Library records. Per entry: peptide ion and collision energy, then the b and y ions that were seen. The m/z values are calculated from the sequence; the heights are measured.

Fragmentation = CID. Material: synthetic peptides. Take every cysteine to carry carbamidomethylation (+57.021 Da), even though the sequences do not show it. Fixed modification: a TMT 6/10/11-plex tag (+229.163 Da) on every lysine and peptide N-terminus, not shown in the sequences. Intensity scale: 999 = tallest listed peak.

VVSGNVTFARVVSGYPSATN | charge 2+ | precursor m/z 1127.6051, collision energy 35
329.2386 70 b1
428.3070 160 b2
489.2303 210 y5
515.3391 120 b3
572.3605 80 b4
575.7962 20 y11(2+)
611.3148 30 y12(2+)
630.8668 60 b10(2+)
652.2937 40 y6
680.4009 50 b11(2+)
686.4034 200 b5
709.3151 20 y7
729.9351 130 b12(2+)
735.3728 30 y14(2+)
773.4512 170 b13(2+)
784.9070 40 y15(2+)
785.4719 220 b6
796.3472 80 y8
801.9619 230 b14(2+)
870.4392 40 y17(2+)
883.4935 999 b15(2+)
886.5195 160 b7
895.4156 100 y9
913.9552 20 y18(2+)
932.0200 160 b16(2+)
963.4894 30 y19(2+)
975.5359 400 b17(2+)
994.4840 40 y10
1011.0545 290 b18(2+)
1033.5880 110 b8
1061.5784 779 b19(2+)
1104.6251 230 b9
1150.5851 50 y11
1221.6222 40 y12
1260.7262 150 b10
1359.7946 110 b11
1368.6907 70 y13
1458.8630 350 b12
1469.7383 130 y14
1545.8950 140 b13
1568.8068 80 y15
1602.9165 70 b14
1682.8496 20 y16
1739.8711 50 y17
1765.9799 639 b15
1826.9032 100 y18
1925.9716 120 y19

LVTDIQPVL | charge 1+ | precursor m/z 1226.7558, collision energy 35
343.2543 10 b1
442.3227 70 b2
543.3704 60 b3
658.3973 719 b4
771.4814 480 b5
899.5400 999 b6
996.5927 80 b7
1095.6611 400 b8

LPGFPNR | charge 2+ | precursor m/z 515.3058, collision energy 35
175.1190 40 y1
289.1619 50 y2
343.2543 380 b1
344.1823 20 y6(2+)
386.2146 30 y3
497.3285 60 b3
590.3045 20 y5
644.3969 240 b4
687.3573 999 y6
741.4497 10 b5
855.4926 90 b6

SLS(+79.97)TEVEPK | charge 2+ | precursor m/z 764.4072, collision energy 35
317.2022 70 b1
376.2757 190 y1
415.7447 20 y5(2+)
430.2863 120 b2
466.2685 10 y6(2+)
473.3285 999 y2
549.7677 30 y7(2+)
597.2847 20 b3
602.3711 290 y3
606.3098 20 y8(2+)
698.3323 50 b4
701.4395 360 y4
827.3749 140 b5
830.4821 100 y5
926.4434 190 b6
931.5298 290 y6
1055.4860 410 b7
1098.5282 30 y7
1152.5387 60 b8

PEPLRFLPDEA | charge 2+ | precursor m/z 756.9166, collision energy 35
411.7554 50 b5(2+)
431.1772 50 y4
456.2656 120 b2
485.2896 30 b6(2+)
541.8316 90 b7(2+)
590.3580 20 b8(2+)
647.8715 999 b9(2+)
666.4024 20 b4
712.3928 130 b10(2+)
822.5035 10 b5
969.5719 20 b6
1057.5676 130 y9
1082.6560 80 b7

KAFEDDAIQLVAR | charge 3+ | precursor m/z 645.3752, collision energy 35
246.1561 20 y2
294.2177 80 b1(2+)
329.7362 100 b2(2+)
345.2245 30 y3
403.2704 120 b3(2+)
458.3085 80 y4
467.7917 190 b4(2+)
525.3052 659 b5(2+)
582.8187 949 b6(2+)
586.3671 170 y5
587.4281 110 b1
618.3373 699 b7(2+)
638.8303 10 y11(2+)
658.4652 10 b2
674.8793 440 b8(2+)
699.4512 110 y6
738.9086 999 b9(2+)
770.4883 579 y7
795.4506 430 b10(2+)
805.5336 20 b3
844.9848 70 b11(2+)
880.5034 170 b12(2+)
885.5153 410 y8
934.5762 10 b4
1000.5422 140 y9
1049.6031 10 b5
1129.5848 70 y10
1164.6301 10 b6
1235.6672 20 b7
1276.6532 40 y11
1347.6903 50 y12
1348.7513 80 b8

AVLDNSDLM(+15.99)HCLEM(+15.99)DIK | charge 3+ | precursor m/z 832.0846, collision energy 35
376.2757 888 y1
400.2757 111 b2
489.3598 999 y2
513.3598 111 b3
577.2933 222 y7(2+)
604.3867 333 y3
628.3867 555 b4
645.8228 444 y8(2+)
671.3372 333 b10(2+)
719.3405 333 y9(2+)
742.4297 222 b5
775.8826 555 y10(2+)
807.8945 333 b12(2+)
872.4158 444 b13(2+)
880.4647 444 y5
933.9335 333 y13(2+)
944.4886 777 b7
945.9335 444 b14(2+)
993.5488 333 y6
1003.4470 999 b15(2+)
1057.5728 333 b8
1059.9890 333 b16(2+)
1097.5232 555 y16(2+)
1153.5795 333 y7
1204.6082 333 b9
1290.6383 111 y8

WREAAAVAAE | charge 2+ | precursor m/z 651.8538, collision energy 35
219.0975 25 y2
416.2495 12 b1
422.2374 49 b5(2+)
444.2327 62 y9(2+)
457.7559 160 b6(2+)
460.2402 12 y5
507.2901 432 b7(2+)
542.8087 999 b8(2+)
572.3506 37 b2
578.3273 777 b9(2+)
602.3144 25 y7
701.3932 25 b3
772.4304 25 b4
843.4675 37 b5
887.4581 25 y9
914.5046 111 b6
1013.5730 136 b7
1084.6101 86 b8
1155.6472 12 b9

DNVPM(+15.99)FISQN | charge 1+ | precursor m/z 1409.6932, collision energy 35
459.2401 170 b2
558.3085 639 b3
608.3038 20 y5
655.3613 40 b4
755.3392 20 y6
802.3967 140 b5
852.3920 689 y7
949.4651 380 b6
951.4604 40 y8
1062.5492 999 b7
1065.5034 80 y9
1149.5812 230 b8
1277.6398 719 b9

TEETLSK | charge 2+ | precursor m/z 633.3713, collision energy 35
331.2179 200 b1
376.2757 500 y1
460.2605 549 b2
463.3078 599 y2
576.3918 450 y3
589.3031 999 b3
677.4395 649 y4
690.3508 350 b4
803.4348 300 b5
806.4821 500 y5
890.4669 250 b6
935.5247 400 y6

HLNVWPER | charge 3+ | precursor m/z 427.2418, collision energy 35
175.1190 50 y1
201.1108 50 y3(2+)
240.6602 20 b2(2+)
294.1505 60 y4(2+)
297.6817 619 b3(2+)
304.1616 20 y2
343.6847 30 y5(2+)
347.2159 480 b4(2+)
367.2291 140 b1
400.7061 20 y6(2+)
401.2143 999 y3
440.2556 210 b5(2+)
457.2481 20 y7(2+)
480.3132 90 b2
488.7820 20 b6(2+)
553.3032 30 b7(2+)
587.2936 410 y4
594.3561 110 b3
686.3621 120 y5
693.4245 330 b4
800.4050 20 y6
879.5038 20 b5

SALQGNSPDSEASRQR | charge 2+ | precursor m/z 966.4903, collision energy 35
317.2022 30 b1
388.2393 40 b2
501.3234 60 b3
546.3107 10 y4
566.7707 20 y10(2+)
617.3478 100 y5
623.7922 10 y11(2+)
629.3820 110 b4
686.4034 40 b5
716.3322 20 y13(2+)
746.3904 20 y6
772.8742 30 y14(2+)
800.4464 90 b6
808.3928 50 y15(2+)
815.4052 70 b14(2+)
833.4224 739 y7
879.4344 110 b15(2+)
887.4784 200 b7
948.4493 360 y8
1045.5021 40 y9
1099.5581 999 b9
1132.5342 50 y10
1186.5901 10 b10
1303.5985 20 y12
1315.6327 100 b11
1386.6698 40 b12
1629.8030 20 b14
1757.8616 60 b15

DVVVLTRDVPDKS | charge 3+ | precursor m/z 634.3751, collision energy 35
338.1974 30 y4(2+)
345.1971 100 b1
387.7316 20 y5(2+)
444.2656 80 b2
445.2451 40 y6(2+)
463.3078 589 y2
506.8213 160 b7(2+)
523.2956 30 y7(2+)
543.3340 140 b3
564.3347 519 b8(2+)
573.8195 50 y8(2+)
578.3347 350 y3
613.8690 470 b9(2+)
642.4024 120 b4
662.3953 30 b10(2+)
675.3875 310 y4
679.8957 80 y10(2+)
719.9088 999 b11(2+)
729.4299 110 y11(2+)
755.4865 90 b5
774.4559 140 y5
778.9641 200 y12(2+)
856.5341 50 b6
889.4828 70 y6
898.5377 20 b12(2+)
1127.6622 20 b8
1226.7306 30 b9

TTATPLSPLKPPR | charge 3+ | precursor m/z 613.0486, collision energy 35
175.1190 30 y1
272.1717 10 y2
331.2179 90 b1
363.7448 40 y4(2+)
369.2245 360 y3
420.2869 20 y5(2+)
432.2656 90 b2
468.8132 569 y6(2+)
503.3027 250 b3
512.3292 220 y7(2+)
568.8713 110 y8(2+)
604.3503 559 b4
617.3976 130 y9(2+)
667.9215 160 y10(2+)
703.4401 90 y11(2+)
726.4824 180 y4
734.9606 999 b10(2+)
753.9639 290 y12(2+)
783.4870 30 b11(2+)
814.4872 180 b6
832.0134 150 b12(2+)
839.5665 240 y5
901.5192 210 b7
936.6192 460 y6
1023.6512 170 y7
1111.6560 20 b9
1136.7354 30 y8
1233.7881 140 y9